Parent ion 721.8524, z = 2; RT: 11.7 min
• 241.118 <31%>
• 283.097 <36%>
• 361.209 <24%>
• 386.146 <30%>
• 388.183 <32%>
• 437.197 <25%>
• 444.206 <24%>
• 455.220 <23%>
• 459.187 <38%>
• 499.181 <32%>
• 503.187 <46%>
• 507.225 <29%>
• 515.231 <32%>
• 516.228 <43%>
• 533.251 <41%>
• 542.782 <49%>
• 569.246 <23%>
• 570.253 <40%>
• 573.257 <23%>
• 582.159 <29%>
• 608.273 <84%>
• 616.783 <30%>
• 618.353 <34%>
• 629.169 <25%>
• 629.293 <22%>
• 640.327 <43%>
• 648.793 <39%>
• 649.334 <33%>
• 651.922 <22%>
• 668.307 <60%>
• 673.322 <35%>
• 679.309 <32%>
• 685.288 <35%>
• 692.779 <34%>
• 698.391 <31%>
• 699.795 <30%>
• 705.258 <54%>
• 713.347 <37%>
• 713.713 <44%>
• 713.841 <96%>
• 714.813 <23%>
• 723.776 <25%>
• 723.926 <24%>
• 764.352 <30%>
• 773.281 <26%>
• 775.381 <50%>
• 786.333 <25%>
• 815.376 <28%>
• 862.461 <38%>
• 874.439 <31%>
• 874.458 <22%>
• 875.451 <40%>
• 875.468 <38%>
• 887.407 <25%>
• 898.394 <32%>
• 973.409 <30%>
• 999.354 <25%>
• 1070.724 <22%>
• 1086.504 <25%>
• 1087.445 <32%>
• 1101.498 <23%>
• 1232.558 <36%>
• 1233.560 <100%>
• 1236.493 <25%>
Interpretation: PLNEDVNKQEEK (80%)
Neutral mass: 1441.690 Da
Peak labels: {"y10-NH3^2": 608.273, "b6": 668.307, "y6": 775.381, "y4-NH3": 516.228, "y4": 533.251, "b11^2": 648.793, "precursor-NH3^2": 713.347, "y10": 1232.558, "y11^2": 673.322, "y4-H2O": 515.231, "y10^2": 616.783, "b7-H2O": 764.352, "b4-NH3": 437.197, "b5": 569.246, "y9-NH3": 1101.498, "y7": 874.458}

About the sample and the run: Recorded for this sample: organism: Macaca fascicularis; material: sperm. Digestion enzyme: trypsin. MS instrument: timsTOF Pro.